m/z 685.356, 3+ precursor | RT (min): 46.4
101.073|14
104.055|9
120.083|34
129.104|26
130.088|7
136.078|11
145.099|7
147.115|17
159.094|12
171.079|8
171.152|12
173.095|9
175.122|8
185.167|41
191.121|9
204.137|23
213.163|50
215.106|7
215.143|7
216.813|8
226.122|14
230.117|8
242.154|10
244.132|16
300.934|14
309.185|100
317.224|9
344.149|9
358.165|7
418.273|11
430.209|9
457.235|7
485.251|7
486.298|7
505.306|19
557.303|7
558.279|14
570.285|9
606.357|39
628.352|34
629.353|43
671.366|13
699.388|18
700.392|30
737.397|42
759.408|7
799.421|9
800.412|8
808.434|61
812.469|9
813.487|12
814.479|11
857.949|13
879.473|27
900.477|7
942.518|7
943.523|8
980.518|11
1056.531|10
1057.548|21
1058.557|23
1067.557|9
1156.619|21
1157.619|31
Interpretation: DKWQLQTSSTAAMTSTLGK
Confidence: 99%
Runners-up: n/a
Share of listed intensity explained: 39%; Order not shown by the fragments: D1-K2
Explained peaks:
m/z 147.115: y1 +K
m/z 204.137: y2 +G
m/z 317.224: y3 +L
m/z 418.273: y4 +T
m/z 505.306: y5 +S
m/z 606.357: y6 +T
m/z 737.397: y7 +M
m/z 808.434: y8 +A
m/z 879.473: y9 +A
m/z 980.518: y10 +T
m/z 1067.557: y11 +S
m/z 244.132: b2 +DK
m/z 430.209: b3 +W
m/z 558.279: b4 +Q
m/z 671.366: b5 +L
m/z 799.421: b6 +Q
m/z 900.477: b7 +T
m/z 129.104: y1-H2O
m/z 130.088: y1-NH3
m/z 226.122: b2-H2O
m/z 485.251: b8-H2O++
m/z 1056.531: b9-H2O
m/z 101.073: imm Q
m/z 104.055: imm M
m/z 159.094: imm W

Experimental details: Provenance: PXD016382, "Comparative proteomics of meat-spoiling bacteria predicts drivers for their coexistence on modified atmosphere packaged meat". Recorded for this sample: material: bacterial cells; medium: meat simulation medium; time: exponential growth phase. The peptides come from proteins digested with trypsin. Peptides were fragmented with HCD and the spectra were recorded on Q Exactive HF-X.